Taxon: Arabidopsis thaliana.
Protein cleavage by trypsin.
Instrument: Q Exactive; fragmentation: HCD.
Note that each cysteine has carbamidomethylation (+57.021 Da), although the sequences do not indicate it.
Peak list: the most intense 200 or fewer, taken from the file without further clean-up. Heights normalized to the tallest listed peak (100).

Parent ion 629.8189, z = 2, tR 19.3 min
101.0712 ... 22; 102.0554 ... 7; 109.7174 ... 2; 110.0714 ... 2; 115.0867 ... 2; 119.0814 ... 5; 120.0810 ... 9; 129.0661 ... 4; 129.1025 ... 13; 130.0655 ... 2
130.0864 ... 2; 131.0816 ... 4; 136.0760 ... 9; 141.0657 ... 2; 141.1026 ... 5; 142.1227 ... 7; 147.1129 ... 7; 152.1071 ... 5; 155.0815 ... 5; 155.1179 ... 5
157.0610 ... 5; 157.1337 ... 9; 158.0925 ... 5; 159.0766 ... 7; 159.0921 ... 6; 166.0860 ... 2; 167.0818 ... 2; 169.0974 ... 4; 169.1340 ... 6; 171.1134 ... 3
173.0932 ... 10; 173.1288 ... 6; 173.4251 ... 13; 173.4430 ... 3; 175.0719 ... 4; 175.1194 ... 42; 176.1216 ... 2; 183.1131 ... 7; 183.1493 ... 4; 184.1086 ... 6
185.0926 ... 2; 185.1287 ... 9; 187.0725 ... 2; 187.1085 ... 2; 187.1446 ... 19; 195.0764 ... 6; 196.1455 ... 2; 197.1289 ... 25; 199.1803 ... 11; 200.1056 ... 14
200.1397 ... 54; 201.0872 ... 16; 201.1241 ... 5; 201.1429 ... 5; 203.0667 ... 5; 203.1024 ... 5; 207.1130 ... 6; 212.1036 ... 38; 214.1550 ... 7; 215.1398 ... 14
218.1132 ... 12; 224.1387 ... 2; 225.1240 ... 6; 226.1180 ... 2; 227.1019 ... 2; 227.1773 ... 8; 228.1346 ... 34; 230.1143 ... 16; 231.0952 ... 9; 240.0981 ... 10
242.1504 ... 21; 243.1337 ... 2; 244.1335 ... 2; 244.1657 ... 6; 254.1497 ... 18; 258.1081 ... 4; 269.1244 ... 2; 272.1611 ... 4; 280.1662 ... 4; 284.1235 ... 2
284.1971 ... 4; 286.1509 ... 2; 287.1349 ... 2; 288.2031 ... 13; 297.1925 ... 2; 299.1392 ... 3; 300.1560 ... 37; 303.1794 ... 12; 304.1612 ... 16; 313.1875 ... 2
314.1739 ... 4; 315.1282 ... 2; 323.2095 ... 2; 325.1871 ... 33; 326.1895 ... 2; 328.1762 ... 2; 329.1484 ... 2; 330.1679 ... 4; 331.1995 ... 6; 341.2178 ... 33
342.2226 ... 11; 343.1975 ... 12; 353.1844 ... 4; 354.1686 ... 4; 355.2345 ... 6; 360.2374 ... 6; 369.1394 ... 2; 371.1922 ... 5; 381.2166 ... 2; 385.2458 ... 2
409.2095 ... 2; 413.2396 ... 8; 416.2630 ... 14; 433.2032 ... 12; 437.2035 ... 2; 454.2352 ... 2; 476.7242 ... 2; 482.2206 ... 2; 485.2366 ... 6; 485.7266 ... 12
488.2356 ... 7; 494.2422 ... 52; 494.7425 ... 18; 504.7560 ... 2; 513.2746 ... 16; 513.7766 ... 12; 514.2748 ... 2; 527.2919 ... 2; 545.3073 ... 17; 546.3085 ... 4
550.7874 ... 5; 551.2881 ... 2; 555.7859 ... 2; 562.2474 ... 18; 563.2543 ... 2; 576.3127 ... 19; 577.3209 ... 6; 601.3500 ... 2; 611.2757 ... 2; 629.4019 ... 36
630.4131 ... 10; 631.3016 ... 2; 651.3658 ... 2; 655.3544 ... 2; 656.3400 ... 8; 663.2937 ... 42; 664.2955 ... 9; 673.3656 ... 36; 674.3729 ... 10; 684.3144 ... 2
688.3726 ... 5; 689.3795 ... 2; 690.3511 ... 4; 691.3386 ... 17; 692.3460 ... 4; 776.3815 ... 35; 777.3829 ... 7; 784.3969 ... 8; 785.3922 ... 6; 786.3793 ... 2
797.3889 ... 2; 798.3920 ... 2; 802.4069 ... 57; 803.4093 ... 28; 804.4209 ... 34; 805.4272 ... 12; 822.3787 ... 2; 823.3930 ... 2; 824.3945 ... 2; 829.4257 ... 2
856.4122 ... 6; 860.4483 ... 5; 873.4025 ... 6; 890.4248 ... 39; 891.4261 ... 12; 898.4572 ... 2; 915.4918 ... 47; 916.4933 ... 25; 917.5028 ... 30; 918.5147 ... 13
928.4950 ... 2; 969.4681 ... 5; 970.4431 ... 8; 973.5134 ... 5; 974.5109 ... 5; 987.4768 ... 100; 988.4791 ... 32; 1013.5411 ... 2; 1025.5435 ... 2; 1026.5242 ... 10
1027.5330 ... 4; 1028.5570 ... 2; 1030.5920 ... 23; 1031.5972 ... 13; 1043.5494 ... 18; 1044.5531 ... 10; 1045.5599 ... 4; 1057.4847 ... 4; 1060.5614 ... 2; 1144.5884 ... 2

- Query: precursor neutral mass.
  M = (m/z − 1.00728) × 2 = 1257.623 Da.

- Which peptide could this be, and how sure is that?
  {"ASLPNLTEEER": "very strong, 99%"}

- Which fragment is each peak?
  [(102.0554, "imm. E"), (131.0816, "a2"), (141.0657, "b2-18"), (158.0925, "y1-17"), (159.0766, "b2"), (175.1194, "y1"), (176.1216, "y1 13C"), (244.1657, "a3"), (254.1497, "b3-18"), (272.1611, "b3"), (286.1509, "y2-18"), (287.1349, "y2-17"), (304.1612, "y2"), (325.1871, "int(LPN)"), (326.1895, "int(LPN) 13C"), (433.2032, "y3"), (437.2035, "y7-17^2"), (485.2366, "y8-18^2"), (485.7266, "y8-17^2"), (494.2422, "y8^2"), (494.7425, "y8^2 13C"), (550.7874, "y9^2"), (551.2881, "y9^2 13C"), (562.2474, "y4"), (563.2543, "y4 13C"), (663.2937, "y5"), (664.2955, "y5 13C"), (776.3815, "y6"), (777.3829, "y6 13C"), (873.4025, "y7-17"), (890.4248, "y7"), (891.4261, "y7 13C"), (969.4681, "y8-18"), (970.4431, "y8-17"), (987.4768, "y8"), (988.4791, "y8 13C")]